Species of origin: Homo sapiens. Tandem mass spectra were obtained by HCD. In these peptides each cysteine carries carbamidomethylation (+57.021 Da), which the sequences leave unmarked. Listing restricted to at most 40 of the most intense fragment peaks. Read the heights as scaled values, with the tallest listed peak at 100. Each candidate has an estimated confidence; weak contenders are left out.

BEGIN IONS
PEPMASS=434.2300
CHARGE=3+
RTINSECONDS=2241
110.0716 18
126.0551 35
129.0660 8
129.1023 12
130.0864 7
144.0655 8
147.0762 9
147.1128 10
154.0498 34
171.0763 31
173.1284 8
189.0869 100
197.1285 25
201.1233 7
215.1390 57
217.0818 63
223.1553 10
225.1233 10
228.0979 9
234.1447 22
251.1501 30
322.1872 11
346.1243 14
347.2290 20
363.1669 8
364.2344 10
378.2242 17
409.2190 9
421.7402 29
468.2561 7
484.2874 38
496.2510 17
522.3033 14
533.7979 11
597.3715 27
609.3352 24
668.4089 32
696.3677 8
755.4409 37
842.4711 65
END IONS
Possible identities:
#1 SEELSSALHLSK 99%
Mods: none
Monoisotopic mass: 1299.6670 Da
Matched intensity: 67%
Backbone bonds with an ion: 10 of 11
Protein: N-terminal EF-hand calcium-binding protein 1 (NECAB1, Q8N987)
Residues: 15-26
Species: Homo sapiens
Measured neutral mass: 1299.668 Da
Peak assignments: 147.11 y1, 234.14 y2, 347.23 y3, 484.29 y4, 597.37 y5, 668.41 y6, 755.44 y7, 378.22 y7^2+, 842.47 y8, 421.74 y8^2+, 217.08 b2, 346.12 b3, 129.10 y1-H2O, 130.09 y1-NH3, 533.80 y10-H2O^2+, 189.09 a2, 173.13 int. LS-CO, 201.12 int. LS, 223.16 int. LH-CO, 251.15 int. LH, 322.19 int. ALH, 364.23 int. LHL, 409.22 int. SALH, 110.07 imm(H)